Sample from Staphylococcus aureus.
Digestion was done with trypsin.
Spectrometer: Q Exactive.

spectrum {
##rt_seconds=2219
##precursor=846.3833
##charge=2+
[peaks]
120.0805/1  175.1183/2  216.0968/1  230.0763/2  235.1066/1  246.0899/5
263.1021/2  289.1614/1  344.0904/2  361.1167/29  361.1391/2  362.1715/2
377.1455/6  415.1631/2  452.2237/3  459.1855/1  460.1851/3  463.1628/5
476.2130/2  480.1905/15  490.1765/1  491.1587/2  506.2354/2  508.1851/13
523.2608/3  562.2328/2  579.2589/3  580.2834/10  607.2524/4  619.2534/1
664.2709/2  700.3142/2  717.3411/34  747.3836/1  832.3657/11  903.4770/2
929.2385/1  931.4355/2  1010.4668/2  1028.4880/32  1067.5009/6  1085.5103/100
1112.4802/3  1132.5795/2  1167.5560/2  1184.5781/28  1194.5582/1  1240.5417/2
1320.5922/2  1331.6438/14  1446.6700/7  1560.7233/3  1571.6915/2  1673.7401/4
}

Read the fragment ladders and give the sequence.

The precursor ion (m/z 846.3833, charge 2+) has a neutral mass of 1690.752 Da.

y series, read from the C-terminus, starting from water plus a proton (19.018):
y1 175.1183: +156.1005 = R
y2 289.1614: +114.0431 = N
y3 452.2237: +163.0623 = Y
y4 523.2608: +71.0371 = A
y5 580.2834: +57.0226 = G
y6 717.3411: +137.0577 = H
y7 832.3657: +115.0246 = D
y8 931.4355: +99.0698 = V
y9 1028.4880: +97.0525 = P
y10 1085.5103: +57.0223 = G
y11 1184.5781: +99.0678 = V
y12 1331.6438: +147.0657 = F
y13 1446.6700: +115.0262 = D
y14 1560.7233: +114.0533 = N
From the last y ion to the whole peptide (MH+): 131.04 = M

b ions: N-terminus first, starting mass one proton (1.007):
b2 246.0899: +245.0826 = maybe M + N; order not shown
b3 361.1167: +115.0268 = D
b4 508.1851: +147.0684 = F
b5 607.2524: +99.0673 = V
b6 664.2709: +57.0185 = G
b 1112.4802: +448.2093 = a gap that this step does not resolve
b 1240.5417: +128.0615 = maybe Q, or A + G; order not shown
Step from the last b ion to MH+ less water: 433.21 = a gap that this step does not resolve

Assigned peptide MNDFVGPVDHGAYNR, theoretical mass 1690.752 Da.

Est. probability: 0.99
Assignments: y1 175.1183, y2 289.1614, y3 452.2237, y4 523.2608, y5 580.2834, y6 717.3411, y7 832.3657, y8 931.4355, y9 1028.4880, y10 1085.5103, y11 1184.5781, y12 1331.6438, y13 1446.6700, y14 1560.7233, b2 246.0899, b3 361.1167, b4 508.1851, b5 607.2524, b6 664.2709, b10 1112.4802, b12 1240.5417, y4-17 506.2354, y6-17 700.3142, y10-18 1067.5009, y11-17 1167.5560, b3-17 344.0904, b4-18 490.1765, b4-17 491.1587, a4 480.1905, a5 579.2589, internal ND 230.0763, internal AY 235.1066, internal DF 263.1021, internal DFV 362.1715, internal NDF 377.1455, internal NDFV 476.2130, imm(F) 120.0805